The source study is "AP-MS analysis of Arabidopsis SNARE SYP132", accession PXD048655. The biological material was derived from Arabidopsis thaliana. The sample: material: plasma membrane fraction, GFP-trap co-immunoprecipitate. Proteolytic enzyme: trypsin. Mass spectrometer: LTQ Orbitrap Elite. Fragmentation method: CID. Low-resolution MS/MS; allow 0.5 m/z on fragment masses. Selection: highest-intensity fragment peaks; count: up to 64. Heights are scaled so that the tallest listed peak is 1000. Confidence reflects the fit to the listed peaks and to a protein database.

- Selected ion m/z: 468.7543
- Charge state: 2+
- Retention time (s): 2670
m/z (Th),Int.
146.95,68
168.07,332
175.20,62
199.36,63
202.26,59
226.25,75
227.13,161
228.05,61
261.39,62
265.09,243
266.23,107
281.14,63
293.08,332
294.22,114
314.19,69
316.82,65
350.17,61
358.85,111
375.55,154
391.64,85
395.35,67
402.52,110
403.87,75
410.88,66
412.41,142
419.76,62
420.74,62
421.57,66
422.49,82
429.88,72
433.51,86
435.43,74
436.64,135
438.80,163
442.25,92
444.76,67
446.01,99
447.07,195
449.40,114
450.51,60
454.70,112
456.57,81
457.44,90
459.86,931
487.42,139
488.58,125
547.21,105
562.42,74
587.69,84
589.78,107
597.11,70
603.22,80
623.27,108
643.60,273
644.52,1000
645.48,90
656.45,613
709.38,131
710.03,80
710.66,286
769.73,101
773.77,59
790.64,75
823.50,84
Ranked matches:
1. YEGVILN(deam)K 0.95
Mods: deamidation on N7 | Precursor mass error: -2.5 ppm | Observed mass: 935.494 Da | Residues whose order the peaks leave open: Y1-E2, L6-N7
Fragment annotation: [(644.52, "y6"), (459.86, "precursor-H2O^2"), (293.08, "b2"), (265.09, "a2"), (375.55, "y3"), (449.40, "b4"), (645.48, "y6 iso1"), (587.69, "y5"), (790.64, "b7"), (562.42, "b5"), (350.17, "b3")]